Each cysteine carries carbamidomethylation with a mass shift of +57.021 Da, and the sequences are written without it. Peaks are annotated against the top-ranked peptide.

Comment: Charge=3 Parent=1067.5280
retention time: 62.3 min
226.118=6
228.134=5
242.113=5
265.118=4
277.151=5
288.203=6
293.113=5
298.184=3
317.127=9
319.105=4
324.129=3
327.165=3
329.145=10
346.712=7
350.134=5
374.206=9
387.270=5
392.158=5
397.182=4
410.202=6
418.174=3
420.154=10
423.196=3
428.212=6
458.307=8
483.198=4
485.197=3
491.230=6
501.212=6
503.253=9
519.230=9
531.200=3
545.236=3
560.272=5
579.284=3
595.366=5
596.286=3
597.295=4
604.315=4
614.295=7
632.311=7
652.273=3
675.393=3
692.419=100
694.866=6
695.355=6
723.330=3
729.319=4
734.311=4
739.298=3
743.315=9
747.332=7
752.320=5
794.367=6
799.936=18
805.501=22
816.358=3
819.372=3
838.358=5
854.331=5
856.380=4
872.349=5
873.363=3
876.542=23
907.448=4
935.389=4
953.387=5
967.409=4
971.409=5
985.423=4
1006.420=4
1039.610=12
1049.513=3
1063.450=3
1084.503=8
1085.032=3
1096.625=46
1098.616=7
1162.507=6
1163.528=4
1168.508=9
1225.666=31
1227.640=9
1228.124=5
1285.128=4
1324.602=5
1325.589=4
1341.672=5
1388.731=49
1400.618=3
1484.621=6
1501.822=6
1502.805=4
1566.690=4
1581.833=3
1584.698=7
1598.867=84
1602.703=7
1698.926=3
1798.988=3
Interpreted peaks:
* 288.20 = y2 +IR
* 387.27 = y3 +V
* 458.31 = y4 +A
* 595.37 = y5 +H
* 298.18 = y5^2+
* 692.42 = y6 +P
* 346.71 = y6^2+
* 805.50 = y7 +L
* 876.54 = y8 +A
* 1039.61 = y9 +Y
* 1096.63 = y10 +G
* 1225.67 = y11 +E
* 1388.73 = y12 +Y
* 694.87 = y12^2+
* 1501.82 = y13 +I
* 1598.87 = y14 +P
* 799.94 = y14^2+
* 1798.99 = y16 +TV
* 1227.64 = y23^2+
* 1285.13 = y24^2+ +D
* 1341.67 = y25^2+ +L
* 420.15 = b4
* 519.23 = b5 +V
* 632.31 = b6 +L
* 747.33 = b7 +D
* 1006.42 = b10 +SGD
* 1162.51 = b12 +GV
* 752.32 = b15^2+ +SH(ox)T
* 1602.70 = b16 +V
* 675.39 = y6-NH3
* 1581.83 = y14-NH3
* 242.11 = b3-H2O
* 501.21 = b5-H2O
* 614.30 = b6-H2O
* 729.32 = b7-H2O
* 816.36 = b8-H2O
* 873.36 = b9-H2O
* 743.32 = b15-H2O^2+
* 1584.70 = b16-H2O
* 392.16 = a4
* 491.23 = a5
* 604.32 = a6
* 265.12 = internal-YE-CO
* 293.11 = internal-YE
* 317.13 = internal-GCV
* 319.11 = internal-TGC
* 329.15 = internal-GDGV
* 350.13 = internal-YEG
* 374.21 = internal-PIY
* 397.18 = internal-GVSH(ox)
* 418.17 = internal-TGCV
* 560.27 = internal-PIYEG
* 723.33 = internal-PIYEGY
Peptide matches:
1. TTGCVLDSGDGVSH(ox)TVPIYEGYALPHAVIR	70%
Observed mass: 3199.562 Da

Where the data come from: Sample from Phaeodactylum tricornutum. Experimental condition: material: cells. enzyme=trypsin. The experiment used Q Exactive Plus as its mass spectrometer.